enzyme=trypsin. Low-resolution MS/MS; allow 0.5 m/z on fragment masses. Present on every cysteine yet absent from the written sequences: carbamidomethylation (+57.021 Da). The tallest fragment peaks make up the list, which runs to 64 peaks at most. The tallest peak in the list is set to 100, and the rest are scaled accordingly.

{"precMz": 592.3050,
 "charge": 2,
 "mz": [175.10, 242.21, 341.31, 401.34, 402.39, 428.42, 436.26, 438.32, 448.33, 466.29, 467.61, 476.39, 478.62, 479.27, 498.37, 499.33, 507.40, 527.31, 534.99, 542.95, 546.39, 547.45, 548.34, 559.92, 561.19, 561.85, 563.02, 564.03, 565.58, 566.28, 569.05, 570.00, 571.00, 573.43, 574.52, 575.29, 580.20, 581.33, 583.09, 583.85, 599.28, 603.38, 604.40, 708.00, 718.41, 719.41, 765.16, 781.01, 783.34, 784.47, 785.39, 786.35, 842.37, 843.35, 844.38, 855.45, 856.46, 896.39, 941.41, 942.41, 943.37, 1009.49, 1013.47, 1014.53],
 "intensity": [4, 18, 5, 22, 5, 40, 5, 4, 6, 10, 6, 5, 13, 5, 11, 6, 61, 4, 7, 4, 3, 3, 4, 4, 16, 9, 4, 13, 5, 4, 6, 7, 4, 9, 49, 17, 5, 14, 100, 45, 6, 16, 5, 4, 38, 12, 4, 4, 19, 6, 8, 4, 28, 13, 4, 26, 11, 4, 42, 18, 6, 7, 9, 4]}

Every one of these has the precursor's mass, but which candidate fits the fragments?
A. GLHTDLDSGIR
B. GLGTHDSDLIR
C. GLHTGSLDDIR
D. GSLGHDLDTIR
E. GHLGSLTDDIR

Answer: B
Per candidate, the matched b and y ions number 9 for A, 16 for B, 11 for C, 5 for D and 8 for E.

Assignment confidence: confident, 99%
Interpreted peaks:
y1: 175.10
y3: 401.34
y3 M+1: 402.39
y7^2: 428.42
a5: 438.32
b5-H2O: 448.33
b5: 466.29
y4-H2O or y9-H2O^2: 498.37
y9^2: 507.40
y10^2: 564.03
b6: 581.33
precursor-H2O^2: 583.09
y5: 603.38
y5 M+1: 604.40
y6: 718.41
y6 M+1: 719.41
b8: 783.34
b8 M+1: 784.47
y7: 855.45
y7 M+1: 856.46
b9: 896.39
b10: 1009.49
y9: 1013.47
y9 M+1: 1014.53